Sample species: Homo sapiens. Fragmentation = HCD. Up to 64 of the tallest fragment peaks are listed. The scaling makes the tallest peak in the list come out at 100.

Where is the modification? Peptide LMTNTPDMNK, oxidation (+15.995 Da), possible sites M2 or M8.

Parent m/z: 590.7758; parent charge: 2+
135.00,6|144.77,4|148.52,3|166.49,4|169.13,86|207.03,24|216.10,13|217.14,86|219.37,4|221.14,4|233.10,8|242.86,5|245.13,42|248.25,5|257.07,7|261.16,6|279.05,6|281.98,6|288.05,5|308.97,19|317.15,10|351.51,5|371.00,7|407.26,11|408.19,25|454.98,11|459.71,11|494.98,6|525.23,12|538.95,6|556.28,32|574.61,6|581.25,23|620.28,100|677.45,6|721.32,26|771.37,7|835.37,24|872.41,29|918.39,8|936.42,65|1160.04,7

What is seen for b2 at 245.13, y5 at 620.28 and y8 at 936.42 fits M8 and does not fit M2. The answer is M8, corresponding to LMTNTPDM[Oxidation]NK.

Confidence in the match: 99%
Assigned peaks: 216.10 -> internal TN | 217.14 -> a2 | 233.10 -> internal MT | 245.13 -> b2 | 261.16 -> y2 | 317.15 -> internal TNT | 408.19 -> y3 | 459.71 -> y8-H2O++ | 525.23 -> y9-H2O++ | 556.28 -> y5-CH4SO | 620.28 -> y5 | 721.32 -> y6 | 771.37 -> y7-CH4SO | 835.37 -> y7 | 872.41 -> y8-CH4SO | 936.42 -> y8